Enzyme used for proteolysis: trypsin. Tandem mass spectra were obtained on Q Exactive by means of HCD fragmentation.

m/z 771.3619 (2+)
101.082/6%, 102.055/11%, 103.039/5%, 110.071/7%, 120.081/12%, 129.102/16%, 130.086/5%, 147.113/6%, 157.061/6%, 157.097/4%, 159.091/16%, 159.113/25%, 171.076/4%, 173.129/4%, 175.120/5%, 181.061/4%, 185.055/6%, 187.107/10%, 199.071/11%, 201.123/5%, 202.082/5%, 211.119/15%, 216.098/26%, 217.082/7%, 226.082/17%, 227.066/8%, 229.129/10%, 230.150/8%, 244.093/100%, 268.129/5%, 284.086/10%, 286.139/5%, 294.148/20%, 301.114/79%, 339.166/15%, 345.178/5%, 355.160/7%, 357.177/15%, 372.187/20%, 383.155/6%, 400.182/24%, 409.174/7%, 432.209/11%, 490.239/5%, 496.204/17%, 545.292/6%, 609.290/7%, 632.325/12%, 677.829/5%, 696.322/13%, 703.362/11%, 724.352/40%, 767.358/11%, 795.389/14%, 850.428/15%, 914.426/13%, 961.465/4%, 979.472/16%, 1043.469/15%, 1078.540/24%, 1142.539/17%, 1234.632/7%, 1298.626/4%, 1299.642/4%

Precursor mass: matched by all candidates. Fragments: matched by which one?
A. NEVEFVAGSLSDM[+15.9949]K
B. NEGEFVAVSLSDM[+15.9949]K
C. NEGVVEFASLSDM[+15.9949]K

C
Series b and y, matched ions: 8 for A, 10 for B and 14 for C.

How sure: almost certain, 99%
Peak annotations:
147.113,y1
294.148,y2
409.174,y3
496.204,y4
609.290,y5
696.322,y6
767.358,y7
914.426,y8
1043.469,y9
1142.539,y10
1298.626,y12
244.093,b2
301.114,b3
400.182,b4
129.102,y1-H2O
130.086,y1-NH3
230.150,y2-CH4SO
345.178,y3-CH4SO
432.209,y4-CH4SO
545.292,y5-CH4SO
632.325,y6-CH4SO
703.362,y7-CH4SO
850.428,y8-CH4SO
979.472,y9-CH4SO
1078.540,y10-CH4SO
1234.632,y12-CH4SO
226.082,b2-H2O
227.066,b2-NH3
284.086,b3-NH3
383.155,b4-NH3
216.098,a2
372.187,a4
157.097,int(GV)
173.129,int(SL-CO)
201.123,int(SL)
268.129,int(EGV-H2O)
286.139,int(EGV)
102.055,immonium E
120.081,immonium F